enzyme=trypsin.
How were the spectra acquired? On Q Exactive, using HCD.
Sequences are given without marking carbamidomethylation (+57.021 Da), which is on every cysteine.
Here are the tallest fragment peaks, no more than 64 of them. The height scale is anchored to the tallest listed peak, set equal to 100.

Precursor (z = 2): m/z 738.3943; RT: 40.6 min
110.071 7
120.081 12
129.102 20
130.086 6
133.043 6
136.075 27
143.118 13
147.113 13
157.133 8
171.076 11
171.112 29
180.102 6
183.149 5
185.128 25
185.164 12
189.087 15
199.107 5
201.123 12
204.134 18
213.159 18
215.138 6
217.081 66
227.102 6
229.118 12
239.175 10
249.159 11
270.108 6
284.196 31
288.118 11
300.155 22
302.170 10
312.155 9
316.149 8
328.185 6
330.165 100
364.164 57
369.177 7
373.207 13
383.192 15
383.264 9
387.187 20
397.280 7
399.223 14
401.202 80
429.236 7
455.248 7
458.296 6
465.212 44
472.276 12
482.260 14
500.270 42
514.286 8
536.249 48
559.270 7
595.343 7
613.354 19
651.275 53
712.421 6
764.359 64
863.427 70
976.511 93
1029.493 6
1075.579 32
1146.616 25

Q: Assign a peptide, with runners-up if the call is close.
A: TDIAVLVIDATCGK, probability 0.99

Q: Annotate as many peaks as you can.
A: 129.10 (y1-H2O), 130.09 (y1-NH3), 133.04 (imm C(cam)), 143.12 (int(AV-CO)), 147.11 (y1), 157.13 (int(IA-CO)), 171.11 (int(AV)), 185.13 (int(IA)), 185.16 (int(VL-CO)), 189.09 (a2), 201.12 (int(DI-CO)), 204.13 (y2), 213.16 (int(VL)), 217.08 (b2), 229.12 (int(DI)), 270.11 (int(DAT-H2O)), 284.20 (int(IAV)), 288.12 (int(DAT)), 300.16 (int(DIA)), 302.17 (a3), 312.16 (b3-H2O), 328.19 (int(VID)), 330.17 (b3), 364.16 (y3), 373.21 (a4), 383.19 (b4-H2O), 383.26 (int(AVLV)), 397.28 (int(IAVL)), 399.22 (int(DIAV)), 401.20 (b4), 465.21 (y4), 472.28 (a5), 482.26 (b5-H2O), 500.27 (b5), 536.25 (y5), 595.34 (b6-H2O), 613.35 (b6), 651.28 (y6), 712.42 (b7), 764.36 (y7), 863.43 (y8), 976.51 (y9), 1075.58 (y10), 1146.62 (y11)